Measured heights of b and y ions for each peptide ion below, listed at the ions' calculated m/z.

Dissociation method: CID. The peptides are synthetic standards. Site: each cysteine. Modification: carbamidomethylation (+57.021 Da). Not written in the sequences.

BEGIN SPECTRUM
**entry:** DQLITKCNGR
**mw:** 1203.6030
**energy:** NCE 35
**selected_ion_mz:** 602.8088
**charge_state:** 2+
Peak	Ion m/z	INTENSITY %	label
1	175.119	1	y1
2	232.140	1	y2
3	244.093	42	b2
4	317.658	1	y5++
5	346.183	8	y3
6	350.205	1	b6++
7	357.177	38	b3
8	368.182	6	y6++
9	424.724	9	y7++
10	430.221	1	b7++
11	470.261	6	b4
12	481.266	35	y8++
13	487.242	1	b8++
14	506.214	32	y4
15	515.753	1	b9++
16	545.295	65	y9++
17	571.309	19	b5
18	634.309	25	y5
19	699.404	1	b6
20	735.357	100	y6
21	848.441	46	y7
22	859.434	2	b7
23	961.525	15	y8
24	973.477	1	b8
25	1030.499	1	b9
26	1089.583	1	y9
END SPECTRUM

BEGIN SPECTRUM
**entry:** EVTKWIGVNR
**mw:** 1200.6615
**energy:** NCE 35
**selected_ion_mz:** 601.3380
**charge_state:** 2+
Peak	Ion m/z	INTENSITY %	label
1	175.119	9	y1
2	229.118	4	b2
3	289.162	5	y2
4	330.166	6	b3
5	379.216	1	b6++
6	388.230	6	y3
7	436.759	14	y7++
8	445.252	43	y4
9	457.261	1	b8++
10	458.261	10	b4
11	487.283	31	y8++
12	514.282	10	b9++
13	536.817	20	y9++
14	558.336	67	y5
15	644.340	8	b5
16	744.415	100	y6
17	757.424	11	b6
18	814.446	1	b7
19	872.510	9	y7
20	913.514	3	b8
21	973.558	12	y8
22	1027.557	6	b9
END SPECTRUM

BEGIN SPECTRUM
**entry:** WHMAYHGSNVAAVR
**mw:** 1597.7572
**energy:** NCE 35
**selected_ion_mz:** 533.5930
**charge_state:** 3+
Peak	Ion m/z	INTENSITY %	label
1	173.116	1	y3++
2	175.119	1	y1
3	228.097	1	b3++
4	258.169	1	y5++
5	274.187	1	y2
6	315.190	1	y6++
7	324.146	25	b2
8	345.147	3	b5++
9	345.224	3	y3
10	387.217	1	y8++
11	413.676	8	b6++
12	416.262	16	y4
13	442.187	4	b7++
14	455.186	4	b3
15	455.746	10	y9++
16	485.703	3	b8++
17	515.330	5	y5
18	526.223	1	b4
19	537.278	1	y10++
20	542.725	4	b9++
21	572.797	11	y11++
22	592.259	9	b10++
23	627.777	2	b11++
24	629.373	19	y6
25	638.317	100	y12++
26	663.296	3	b12++
27	689.286	3	b5
28	706.846	10	y13++
29	712.830	1	b13++
30	716.405	6	y7
31	773.426	21	y8
32	826.345	1	b6
33	883.367	1	b7
34	910.485	1	y9
35	970.399	1	b8
36	1073.549	1	y10
37	1084.442	1	b9
38	1144.586	1	y11
39	1183.510	1	b10
40	1275.626	1	y12
41	1325.584	1	b12
END SPECTRUM

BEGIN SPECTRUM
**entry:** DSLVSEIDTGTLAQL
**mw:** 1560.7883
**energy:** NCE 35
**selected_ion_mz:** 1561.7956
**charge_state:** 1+
Peak	Ion m/z	INTENSITY %	label
1	444.282	1	y4
2	502.251	1	b5
3	545.329	1	y5
4	602.351	2	y6
5	631.293	3	b6
6	703.398	8	y7
7	744.377	10	b7
8	818.425	13	y8
9	859.404	5	b8
10	931.509	7	y9
11	960.452	24	b9
12	1017.474	11	b10
13	1060.552	4	y10
14	1118.521	30	b11
15	1147.584	14	y11
16	1231.605	59	b12
17	1246.652	3	y12
18	1302.642	100	b13
19	1359.737	2	y13
20	1430.701	70	b14
21	1446.769	2	y14
END SPECTRUM

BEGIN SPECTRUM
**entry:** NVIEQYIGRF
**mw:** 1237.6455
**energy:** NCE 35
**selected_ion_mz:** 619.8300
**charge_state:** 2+
Peak	Ion m/z	INTENSITY %	label
1	214.119	7	b2
2	322.187	3	y2
3	327.203	8	b3
4	328.182	1	y5++
5	379.209	18	y3
6	392.211	1	y6++
7	456.245	4	b4
8	492.293	7	y4
9	513.274	4	y8++
10	537.291	100	b9++
11	562.809	2	y9++
12	584.304	6	b5
13	655.356	7	y5
14	747.367	7	b6
15	783.415	7	y6
16	860.451	18	b7
17	912.457	14	y7
18	917.473	2	b8
19	1025.542	22	y8
20	1073.574	4	b9
END SPECTRUM

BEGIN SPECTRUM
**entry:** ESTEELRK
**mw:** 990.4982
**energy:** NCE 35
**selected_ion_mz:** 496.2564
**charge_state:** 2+
Peak	Ion m/z	INTENSITY %	label
1	147.113	6	y1
2	217.082	5	b2
3	273.174	3	y4++
4	303.214	23	y2
5	318.130	2	b3
6	337.695	7	y5++
7	388.219	70	y6++
8	416.298	48	y3
9	423.204	6	b7++
10	431.735	100	y7++
11	447.172	11	b4
12	545.341	65	y4
13	576.215	5	b5
14	674.383	37	y5
15	689.299	1	b6
16	775.431	33	y6
17	845.400	38	b7
18	862.463	3	y7
END SPECTRUM